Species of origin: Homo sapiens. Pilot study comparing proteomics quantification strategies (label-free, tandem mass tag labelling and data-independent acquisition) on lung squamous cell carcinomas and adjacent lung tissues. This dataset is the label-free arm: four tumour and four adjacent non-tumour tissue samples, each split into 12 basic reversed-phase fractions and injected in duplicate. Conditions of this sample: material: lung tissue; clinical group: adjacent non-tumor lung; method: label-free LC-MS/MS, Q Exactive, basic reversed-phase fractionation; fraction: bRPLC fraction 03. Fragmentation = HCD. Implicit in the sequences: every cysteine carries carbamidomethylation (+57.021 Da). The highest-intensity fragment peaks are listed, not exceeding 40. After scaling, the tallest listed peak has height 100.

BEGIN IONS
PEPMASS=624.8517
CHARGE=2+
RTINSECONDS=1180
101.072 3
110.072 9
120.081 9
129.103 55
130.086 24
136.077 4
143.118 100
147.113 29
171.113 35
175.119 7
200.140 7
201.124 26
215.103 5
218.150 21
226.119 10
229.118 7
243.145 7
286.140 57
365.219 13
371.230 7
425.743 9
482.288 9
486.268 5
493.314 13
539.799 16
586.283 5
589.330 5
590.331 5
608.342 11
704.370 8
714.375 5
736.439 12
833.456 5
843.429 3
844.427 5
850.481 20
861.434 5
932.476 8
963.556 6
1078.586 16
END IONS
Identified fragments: 147.113 y1; 218.150 y2; 365.219 y3; 493.314 y4; 608.342 y5; 736.439 y6; 850.481 y7; 425.743 y7^2+; 963.556 y8; 482.288 y8^2+; 1078.586 y9; 539.799 y9^2+; 589.330 y10^2+; 171.113 b2; 286.140 b3; 129.103 y1-18; 130.086 y1-17; 200.140 y2-18; 201.124 y2-17; 590.331 y5-18; 833.456 y7-17; 143.118 a2; 215.103 int. VD; 229.118 int. DI; 243.145 int. NK; 486.268 int. NKDK; 120.081 immonium F
Rank 1: AVDINKDKFAK
Confidence in the match: high, 99%
PTMs: none | Formula: C56H93N15O17 | Mass error: +1.2 ppm | Bond coverage: 10 of 10